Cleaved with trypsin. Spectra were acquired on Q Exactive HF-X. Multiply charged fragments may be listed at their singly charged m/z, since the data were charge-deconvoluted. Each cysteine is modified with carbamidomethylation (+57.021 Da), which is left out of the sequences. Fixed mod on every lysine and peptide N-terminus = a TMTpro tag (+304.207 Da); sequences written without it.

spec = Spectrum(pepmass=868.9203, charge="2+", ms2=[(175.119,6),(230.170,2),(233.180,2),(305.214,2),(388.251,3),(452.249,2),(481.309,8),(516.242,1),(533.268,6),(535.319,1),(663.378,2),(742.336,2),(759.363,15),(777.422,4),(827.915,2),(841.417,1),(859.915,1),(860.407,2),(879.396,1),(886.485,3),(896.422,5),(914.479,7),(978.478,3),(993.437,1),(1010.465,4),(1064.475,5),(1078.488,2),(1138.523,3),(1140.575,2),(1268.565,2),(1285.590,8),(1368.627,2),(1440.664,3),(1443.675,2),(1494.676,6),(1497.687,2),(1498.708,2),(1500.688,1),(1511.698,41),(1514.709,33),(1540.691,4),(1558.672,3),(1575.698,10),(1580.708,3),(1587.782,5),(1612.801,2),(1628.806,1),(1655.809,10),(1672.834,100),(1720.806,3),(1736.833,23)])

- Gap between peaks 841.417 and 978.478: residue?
  A gap of 137.061 fits histidine (H), residue mass 137.059.

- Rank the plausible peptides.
  M[Oxidation]FQNHPETQER (confidence 99%)

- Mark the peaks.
  y1+ 175.119
y4+ 533.268
y6+ 759.363
y7+ 896.422
y8+ 1010.465
y9+ 1138.523
y10+ 1285.590
b1+ 452.249
b4+ 841.417
b5+ 978.478
y4-NH3+ 516.242
y6-NH3+ 742.336
y7-NH3+ 879.396
y8-NH3+ 993.437
y10-NH3+ 1268.565
b2-CH4SO+ 535.319
b3-CH4SO+ 663.378
b4-CH4SO+ 777.422
b5-CH4SO+ 914.479
b7-CH4SO+ 1140.575
precursor-H2O++ 859.915
precursor-NH3++ 860.407
precursor+ 1736.833
cleaved tag 305.214

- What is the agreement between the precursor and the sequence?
  By calculation the m/z is 868.9209, which means an error of -0.7 ppm.

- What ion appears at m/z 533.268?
  At m/z 533.268: y4+, corresponding to the last 4 residues (TQER), charge 1+.

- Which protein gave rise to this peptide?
  Myoglobin (MB, A0A9F2N9H4), residues 33 to 43.